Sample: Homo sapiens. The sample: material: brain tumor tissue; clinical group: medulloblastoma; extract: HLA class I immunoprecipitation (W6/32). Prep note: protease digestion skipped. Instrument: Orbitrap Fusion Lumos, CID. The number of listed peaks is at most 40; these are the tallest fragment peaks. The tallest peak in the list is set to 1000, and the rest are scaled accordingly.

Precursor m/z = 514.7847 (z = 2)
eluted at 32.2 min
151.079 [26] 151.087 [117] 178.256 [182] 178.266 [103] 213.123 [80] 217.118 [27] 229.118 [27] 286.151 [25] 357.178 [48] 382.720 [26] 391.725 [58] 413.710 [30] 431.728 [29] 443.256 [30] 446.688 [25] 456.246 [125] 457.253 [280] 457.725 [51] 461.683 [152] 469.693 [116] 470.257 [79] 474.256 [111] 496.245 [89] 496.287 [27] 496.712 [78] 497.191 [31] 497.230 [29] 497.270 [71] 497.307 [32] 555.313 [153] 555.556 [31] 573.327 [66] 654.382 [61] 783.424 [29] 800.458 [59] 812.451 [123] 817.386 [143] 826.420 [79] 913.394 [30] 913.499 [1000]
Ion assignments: y(2) at 217.118, b(2) at 229.118, b(3) at 357.178, y(7)-H2O(2+) at 391.725, b(4) at 456.246, b(8)(2+) at 457.253, y(4) at 474.256, b(5) at 555.313, y(5) at 573.327, y(6)-H2O at 654.382, y(7)-NH3 at 783.424, y(7) at 800.458, b(7) at 812.451, b(8) at 913.499
Sequence: VEQVVKETP - 99%
Modifications: none | Chemical formula: C45H77N11O16 | Theoretical neutral mass: 1027.5550 Da | Precursor mass error: -0.1 ppm | Bond coverage: 6 of 8 | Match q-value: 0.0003 | From protein: E3 ubiquitin-protein ligase BRE1A (RNF20, Q5VTR2) | Observed mass: 1027.555 Da | Order not shown by the fragments: V1-E2, K6-E7